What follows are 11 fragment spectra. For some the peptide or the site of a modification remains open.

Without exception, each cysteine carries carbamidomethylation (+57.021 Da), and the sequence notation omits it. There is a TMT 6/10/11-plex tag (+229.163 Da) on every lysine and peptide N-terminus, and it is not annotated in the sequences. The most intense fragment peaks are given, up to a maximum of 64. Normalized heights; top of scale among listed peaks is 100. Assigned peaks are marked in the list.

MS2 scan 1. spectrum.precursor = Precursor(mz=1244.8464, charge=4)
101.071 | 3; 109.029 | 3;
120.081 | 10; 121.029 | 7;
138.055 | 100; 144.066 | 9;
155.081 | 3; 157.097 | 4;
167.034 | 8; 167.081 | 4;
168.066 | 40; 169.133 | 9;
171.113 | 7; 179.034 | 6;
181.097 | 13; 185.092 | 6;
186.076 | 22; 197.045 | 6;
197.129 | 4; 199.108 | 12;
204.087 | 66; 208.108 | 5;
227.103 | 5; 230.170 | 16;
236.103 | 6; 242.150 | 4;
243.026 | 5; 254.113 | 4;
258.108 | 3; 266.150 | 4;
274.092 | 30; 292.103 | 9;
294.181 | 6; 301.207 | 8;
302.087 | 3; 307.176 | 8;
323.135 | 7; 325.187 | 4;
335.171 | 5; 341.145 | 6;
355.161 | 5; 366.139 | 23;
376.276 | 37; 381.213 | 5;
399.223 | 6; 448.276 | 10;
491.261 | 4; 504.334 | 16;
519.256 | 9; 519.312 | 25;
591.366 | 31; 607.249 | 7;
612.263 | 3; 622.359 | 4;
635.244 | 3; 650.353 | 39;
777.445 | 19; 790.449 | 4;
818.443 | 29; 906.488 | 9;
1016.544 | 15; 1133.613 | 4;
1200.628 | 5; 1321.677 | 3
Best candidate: not identified

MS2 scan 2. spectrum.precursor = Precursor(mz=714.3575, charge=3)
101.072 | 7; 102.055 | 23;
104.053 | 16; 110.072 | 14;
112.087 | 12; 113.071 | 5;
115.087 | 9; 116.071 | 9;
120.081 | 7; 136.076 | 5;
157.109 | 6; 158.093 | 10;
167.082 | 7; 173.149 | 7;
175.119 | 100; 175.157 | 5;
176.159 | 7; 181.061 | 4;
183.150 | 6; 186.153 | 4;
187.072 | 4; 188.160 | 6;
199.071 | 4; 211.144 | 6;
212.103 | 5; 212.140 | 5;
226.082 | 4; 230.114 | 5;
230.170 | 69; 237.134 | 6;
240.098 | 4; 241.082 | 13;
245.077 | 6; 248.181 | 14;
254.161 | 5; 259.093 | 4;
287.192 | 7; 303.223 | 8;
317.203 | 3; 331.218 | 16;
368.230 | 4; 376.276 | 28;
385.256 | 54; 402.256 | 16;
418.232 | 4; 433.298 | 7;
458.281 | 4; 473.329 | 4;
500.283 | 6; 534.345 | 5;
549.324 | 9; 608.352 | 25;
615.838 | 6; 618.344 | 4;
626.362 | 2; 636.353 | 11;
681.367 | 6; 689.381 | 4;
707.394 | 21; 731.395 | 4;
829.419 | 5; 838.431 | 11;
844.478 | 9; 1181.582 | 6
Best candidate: unknown

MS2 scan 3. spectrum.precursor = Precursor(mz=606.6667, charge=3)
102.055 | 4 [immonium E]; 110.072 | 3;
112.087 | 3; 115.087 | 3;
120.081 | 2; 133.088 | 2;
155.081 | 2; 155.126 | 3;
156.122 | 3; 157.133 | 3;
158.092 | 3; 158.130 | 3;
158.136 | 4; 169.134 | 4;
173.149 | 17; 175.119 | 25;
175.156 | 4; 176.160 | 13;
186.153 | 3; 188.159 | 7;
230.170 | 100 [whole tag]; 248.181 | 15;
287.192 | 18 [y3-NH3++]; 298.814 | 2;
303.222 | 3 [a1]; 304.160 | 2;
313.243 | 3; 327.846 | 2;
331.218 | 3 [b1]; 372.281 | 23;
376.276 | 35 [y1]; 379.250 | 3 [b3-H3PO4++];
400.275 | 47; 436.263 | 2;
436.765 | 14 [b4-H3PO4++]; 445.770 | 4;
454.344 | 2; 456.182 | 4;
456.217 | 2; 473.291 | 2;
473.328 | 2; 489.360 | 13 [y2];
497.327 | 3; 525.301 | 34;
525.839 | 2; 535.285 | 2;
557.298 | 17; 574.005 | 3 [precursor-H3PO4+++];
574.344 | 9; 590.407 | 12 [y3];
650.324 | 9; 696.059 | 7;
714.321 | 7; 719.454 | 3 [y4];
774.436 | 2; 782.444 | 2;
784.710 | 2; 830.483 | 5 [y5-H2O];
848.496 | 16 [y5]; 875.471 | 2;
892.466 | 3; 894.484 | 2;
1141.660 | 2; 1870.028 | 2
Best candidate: TKS(+79.97)DEETLK
Match confidence: probable, 95%
Alternatives: T(+79.97)KSDEETLK (unlikely, 5%)
The fragments leave the site open.
Formula: C67[13C]12H136N14[15N]3O28P
Mass error: -0.5 ppm
Share of listed intensity explained: 42%
Source protein: Replication factor C subunit 1 (RFC1, P35251)
Order not shown by the fragments: K2-D4

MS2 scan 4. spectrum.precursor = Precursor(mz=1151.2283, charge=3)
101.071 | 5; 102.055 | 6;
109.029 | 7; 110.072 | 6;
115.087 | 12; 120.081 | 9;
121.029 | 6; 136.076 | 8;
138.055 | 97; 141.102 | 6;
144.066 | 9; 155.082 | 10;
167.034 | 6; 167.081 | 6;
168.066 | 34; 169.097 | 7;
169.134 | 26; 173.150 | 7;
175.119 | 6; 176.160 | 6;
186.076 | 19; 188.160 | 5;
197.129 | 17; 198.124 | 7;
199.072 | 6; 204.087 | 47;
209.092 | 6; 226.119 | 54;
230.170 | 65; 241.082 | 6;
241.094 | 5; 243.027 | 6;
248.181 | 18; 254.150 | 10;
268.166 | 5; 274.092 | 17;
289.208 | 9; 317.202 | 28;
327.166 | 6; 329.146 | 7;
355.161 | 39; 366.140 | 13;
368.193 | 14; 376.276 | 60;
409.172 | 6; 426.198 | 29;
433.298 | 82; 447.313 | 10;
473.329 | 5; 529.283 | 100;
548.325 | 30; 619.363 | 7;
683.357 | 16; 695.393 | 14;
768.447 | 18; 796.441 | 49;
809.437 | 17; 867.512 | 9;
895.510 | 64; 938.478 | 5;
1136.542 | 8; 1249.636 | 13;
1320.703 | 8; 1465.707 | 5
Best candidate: none found

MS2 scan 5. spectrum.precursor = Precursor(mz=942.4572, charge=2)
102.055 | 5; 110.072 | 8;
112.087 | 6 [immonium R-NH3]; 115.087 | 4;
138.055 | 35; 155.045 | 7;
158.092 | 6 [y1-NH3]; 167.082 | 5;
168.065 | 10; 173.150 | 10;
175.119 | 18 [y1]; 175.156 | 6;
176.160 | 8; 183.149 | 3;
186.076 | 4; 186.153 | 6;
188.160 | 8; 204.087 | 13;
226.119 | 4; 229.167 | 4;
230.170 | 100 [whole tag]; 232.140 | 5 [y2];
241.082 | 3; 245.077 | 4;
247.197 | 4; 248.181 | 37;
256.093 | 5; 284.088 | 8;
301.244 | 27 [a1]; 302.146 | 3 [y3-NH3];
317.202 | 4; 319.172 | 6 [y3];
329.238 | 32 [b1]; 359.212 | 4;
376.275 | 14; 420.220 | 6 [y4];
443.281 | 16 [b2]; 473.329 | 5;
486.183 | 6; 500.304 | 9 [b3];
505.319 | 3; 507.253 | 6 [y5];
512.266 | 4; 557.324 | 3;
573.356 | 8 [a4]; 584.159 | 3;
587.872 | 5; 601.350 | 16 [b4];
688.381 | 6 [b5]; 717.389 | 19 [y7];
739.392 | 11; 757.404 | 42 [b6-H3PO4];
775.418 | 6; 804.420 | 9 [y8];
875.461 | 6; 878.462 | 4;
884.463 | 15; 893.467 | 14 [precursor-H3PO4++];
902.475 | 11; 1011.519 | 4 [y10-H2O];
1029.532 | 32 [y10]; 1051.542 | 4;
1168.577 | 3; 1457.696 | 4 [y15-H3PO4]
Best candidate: VNGTSS(+79.97)PQSPLSTSGR
Match confidence: probable, 95%
Formula: C71[13C]4H128N22[15N]O31P
Mass error: +0.5 ppm
Share of listed intensity explained: 56%
Source protein: Apoptosis-stimulating of p53 protein 1 (PPP1R13B, Q96KQ4)
Order not shown by the fragments: P7-Q8, P10-L11

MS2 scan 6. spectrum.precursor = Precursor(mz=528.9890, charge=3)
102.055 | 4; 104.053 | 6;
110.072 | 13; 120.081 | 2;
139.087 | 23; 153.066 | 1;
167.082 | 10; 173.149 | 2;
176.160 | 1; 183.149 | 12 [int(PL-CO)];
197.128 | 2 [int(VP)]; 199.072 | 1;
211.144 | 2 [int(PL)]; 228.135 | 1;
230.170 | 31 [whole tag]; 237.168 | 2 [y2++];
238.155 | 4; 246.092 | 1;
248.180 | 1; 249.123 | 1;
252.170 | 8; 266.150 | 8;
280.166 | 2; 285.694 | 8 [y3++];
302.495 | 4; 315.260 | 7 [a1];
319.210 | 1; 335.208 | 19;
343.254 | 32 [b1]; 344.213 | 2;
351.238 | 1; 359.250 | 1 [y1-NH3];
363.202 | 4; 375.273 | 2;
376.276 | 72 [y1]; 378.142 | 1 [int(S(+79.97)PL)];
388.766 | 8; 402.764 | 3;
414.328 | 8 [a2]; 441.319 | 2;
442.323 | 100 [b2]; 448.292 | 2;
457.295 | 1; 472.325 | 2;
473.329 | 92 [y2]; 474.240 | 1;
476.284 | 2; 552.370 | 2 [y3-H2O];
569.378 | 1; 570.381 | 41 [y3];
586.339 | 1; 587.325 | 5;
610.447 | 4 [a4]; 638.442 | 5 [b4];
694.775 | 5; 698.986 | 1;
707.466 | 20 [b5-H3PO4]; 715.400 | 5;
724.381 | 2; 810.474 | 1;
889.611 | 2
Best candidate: LVPVS(+79.97)PLPPK
Match confidence: confident, 99%
Formula: C67[13C]8H128N13[15N]2O19P
Mass error: -0.4 ppm
Share of listed intensity explained: 73%
Source protein: Adenylyltransferase and sulfurtransferase MOCS3 (MOCS3, O95396)
Order not shown by the fragments: P3-V4, S5-L7

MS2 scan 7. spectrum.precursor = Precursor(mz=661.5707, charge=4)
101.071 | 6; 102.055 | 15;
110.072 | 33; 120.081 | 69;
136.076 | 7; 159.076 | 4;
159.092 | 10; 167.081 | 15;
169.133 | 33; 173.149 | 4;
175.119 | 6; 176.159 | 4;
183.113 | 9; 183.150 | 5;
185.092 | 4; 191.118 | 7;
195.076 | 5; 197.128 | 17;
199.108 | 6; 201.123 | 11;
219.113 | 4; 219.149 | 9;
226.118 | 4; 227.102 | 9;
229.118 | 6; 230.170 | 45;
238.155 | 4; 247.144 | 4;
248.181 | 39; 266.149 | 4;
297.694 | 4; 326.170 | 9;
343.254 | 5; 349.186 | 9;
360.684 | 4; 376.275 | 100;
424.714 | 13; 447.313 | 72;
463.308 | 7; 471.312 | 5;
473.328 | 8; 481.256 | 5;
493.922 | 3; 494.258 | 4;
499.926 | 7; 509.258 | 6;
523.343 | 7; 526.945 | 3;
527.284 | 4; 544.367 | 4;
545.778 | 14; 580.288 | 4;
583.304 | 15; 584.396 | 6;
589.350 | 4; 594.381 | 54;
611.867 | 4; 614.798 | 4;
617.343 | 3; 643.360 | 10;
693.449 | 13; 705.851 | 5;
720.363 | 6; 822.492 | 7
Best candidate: no peptide assigned

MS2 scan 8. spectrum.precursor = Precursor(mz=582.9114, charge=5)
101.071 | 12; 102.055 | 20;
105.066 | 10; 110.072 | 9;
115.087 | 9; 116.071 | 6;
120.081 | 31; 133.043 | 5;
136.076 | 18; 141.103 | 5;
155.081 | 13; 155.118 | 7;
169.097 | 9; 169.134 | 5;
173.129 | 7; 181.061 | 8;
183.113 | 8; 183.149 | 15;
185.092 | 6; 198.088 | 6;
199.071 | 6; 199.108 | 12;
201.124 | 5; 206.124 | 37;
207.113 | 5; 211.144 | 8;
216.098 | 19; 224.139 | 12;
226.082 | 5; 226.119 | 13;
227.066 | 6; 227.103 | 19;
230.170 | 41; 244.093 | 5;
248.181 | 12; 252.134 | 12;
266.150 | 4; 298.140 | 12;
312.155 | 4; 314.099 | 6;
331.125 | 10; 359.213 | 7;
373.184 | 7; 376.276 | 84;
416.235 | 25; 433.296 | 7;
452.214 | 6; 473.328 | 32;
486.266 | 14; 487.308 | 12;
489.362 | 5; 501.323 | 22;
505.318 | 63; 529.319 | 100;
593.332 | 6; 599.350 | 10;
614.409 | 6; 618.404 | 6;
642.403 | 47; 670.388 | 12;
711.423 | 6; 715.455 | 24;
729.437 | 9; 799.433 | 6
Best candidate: no confident match

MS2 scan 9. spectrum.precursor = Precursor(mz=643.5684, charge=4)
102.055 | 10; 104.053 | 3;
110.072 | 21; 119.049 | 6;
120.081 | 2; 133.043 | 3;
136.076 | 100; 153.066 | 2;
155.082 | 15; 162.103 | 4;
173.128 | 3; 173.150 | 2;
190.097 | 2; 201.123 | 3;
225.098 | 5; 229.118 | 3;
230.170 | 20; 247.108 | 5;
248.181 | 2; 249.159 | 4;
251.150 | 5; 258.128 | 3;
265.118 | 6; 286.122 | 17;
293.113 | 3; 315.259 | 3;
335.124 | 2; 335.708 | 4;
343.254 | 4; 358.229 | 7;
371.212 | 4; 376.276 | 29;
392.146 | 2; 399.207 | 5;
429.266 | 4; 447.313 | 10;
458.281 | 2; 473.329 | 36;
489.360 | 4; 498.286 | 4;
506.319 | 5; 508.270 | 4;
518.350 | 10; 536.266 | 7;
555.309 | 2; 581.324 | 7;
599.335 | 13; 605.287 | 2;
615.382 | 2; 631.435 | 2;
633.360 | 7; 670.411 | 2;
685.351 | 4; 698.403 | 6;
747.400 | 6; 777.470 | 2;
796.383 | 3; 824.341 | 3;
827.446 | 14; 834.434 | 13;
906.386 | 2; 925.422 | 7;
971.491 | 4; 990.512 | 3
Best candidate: none found

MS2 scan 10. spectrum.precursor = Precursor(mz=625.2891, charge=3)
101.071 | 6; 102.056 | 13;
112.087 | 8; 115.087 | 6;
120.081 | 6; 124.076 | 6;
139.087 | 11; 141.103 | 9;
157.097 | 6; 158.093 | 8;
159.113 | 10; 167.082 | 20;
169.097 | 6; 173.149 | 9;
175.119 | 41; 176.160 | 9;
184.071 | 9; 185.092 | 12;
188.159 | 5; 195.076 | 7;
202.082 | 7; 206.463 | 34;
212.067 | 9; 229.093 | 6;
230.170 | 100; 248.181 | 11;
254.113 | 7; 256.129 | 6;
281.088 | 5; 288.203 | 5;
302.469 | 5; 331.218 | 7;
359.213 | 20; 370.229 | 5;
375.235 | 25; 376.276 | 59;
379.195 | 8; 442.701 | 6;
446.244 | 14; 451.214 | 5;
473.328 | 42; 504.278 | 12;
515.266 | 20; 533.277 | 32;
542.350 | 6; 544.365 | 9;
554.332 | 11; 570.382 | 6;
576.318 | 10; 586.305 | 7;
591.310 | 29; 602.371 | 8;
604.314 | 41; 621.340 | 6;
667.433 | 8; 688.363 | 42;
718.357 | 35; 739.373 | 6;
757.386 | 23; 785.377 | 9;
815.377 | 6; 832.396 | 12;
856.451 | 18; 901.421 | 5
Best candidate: unknown

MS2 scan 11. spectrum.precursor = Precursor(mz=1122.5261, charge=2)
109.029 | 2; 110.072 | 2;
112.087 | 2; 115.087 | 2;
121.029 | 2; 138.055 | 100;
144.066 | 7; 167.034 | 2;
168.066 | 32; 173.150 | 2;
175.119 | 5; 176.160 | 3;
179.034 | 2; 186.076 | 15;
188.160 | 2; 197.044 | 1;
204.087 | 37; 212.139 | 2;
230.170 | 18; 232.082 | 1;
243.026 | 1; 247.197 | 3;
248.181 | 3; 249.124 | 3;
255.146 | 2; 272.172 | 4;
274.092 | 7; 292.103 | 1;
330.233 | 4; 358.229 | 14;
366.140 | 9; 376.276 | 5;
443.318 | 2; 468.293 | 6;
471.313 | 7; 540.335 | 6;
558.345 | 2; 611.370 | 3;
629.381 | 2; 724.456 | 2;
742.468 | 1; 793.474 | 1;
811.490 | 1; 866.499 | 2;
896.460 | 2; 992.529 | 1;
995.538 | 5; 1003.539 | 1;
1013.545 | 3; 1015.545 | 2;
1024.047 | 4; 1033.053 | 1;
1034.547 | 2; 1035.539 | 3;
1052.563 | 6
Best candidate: none found

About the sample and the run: Organism(s): Homo sapiens. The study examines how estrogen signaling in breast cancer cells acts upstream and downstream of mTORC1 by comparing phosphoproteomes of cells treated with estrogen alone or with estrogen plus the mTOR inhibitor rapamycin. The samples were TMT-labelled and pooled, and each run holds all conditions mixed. Tandem mass spectra were obtained on Q Exactive.